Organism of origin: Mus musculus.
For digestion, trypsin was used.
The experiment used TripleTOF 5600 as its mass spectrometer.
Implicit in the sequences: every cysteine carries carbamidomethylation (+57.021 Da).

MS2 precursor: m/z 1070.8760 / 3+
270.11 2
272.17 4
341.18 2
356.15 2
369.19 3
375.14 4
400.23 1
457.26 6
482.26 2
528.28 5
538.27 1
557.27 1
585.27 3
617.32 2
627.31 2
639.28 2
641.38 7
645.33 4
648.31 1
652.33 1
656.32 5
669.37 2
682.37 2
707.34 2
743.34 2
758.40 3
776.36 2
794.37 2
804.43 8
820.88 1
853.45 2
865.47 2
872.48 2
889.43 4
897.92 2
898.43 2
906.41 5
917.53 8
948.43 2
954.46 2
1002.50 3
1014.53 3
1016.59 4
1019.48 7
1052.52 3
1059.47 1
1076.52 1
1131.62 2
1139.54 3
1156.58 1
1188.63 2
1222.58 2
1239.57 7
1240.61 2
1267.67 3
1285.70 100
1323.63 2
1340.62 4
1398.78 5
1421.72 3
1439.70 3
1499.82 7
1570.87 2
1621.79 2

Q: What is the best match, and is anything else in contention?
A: MNEPLASYLGYTVNSATIPGDVLYIAGQPR
Conf.: 0.99

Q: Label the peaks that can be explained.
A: 270.11 (internal-PGD) | 272.17 (y2) | 375.14 (b3) | 400.23 (y3) | 457.26 (y4) | 482.26 (internal-PGDVL) | 528.28 (y5) | 585.27 (b5) | 639.28 (b6-NH3) | 641.38 (y6) | 645.33 (internal-PGDVLY) | 656.32 (b6) | 743.34 (b7) | 804.43 (y7) | 906.41 (b8) | 917.53 (y8) | 1016.59 (y9) | 1019.48 (b9) | 1059.47 (b10-NH3) | 1076.52 (b10) | 1131.62 (y10) | 1188.63 (y11) | 1239.57 (b11) | 1267.67 (y12-H2O) | 1285.70 (y12) | 1340.62 (b12) | 1398.78 (y13) | 1439.70 (b13) | 1499.82 (y14) | 1570.87 (y15)

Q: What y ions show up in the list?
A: y2, y3, y4, y5, y6, y7, y8, y9, y10, y11, y12, y13, y14 and y15.

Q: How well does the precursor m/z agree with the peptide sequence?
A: m/z calculated: 1070.8762. Resulting error: -0.2 ppm.

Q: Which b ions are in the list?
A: b3, b5, b6, b7, b8, b9, b10, b11, b12 and b13.

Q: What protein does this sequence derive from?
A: Integrin alpha-1 (Itga1, Q3V3R4), residues 428 to 457.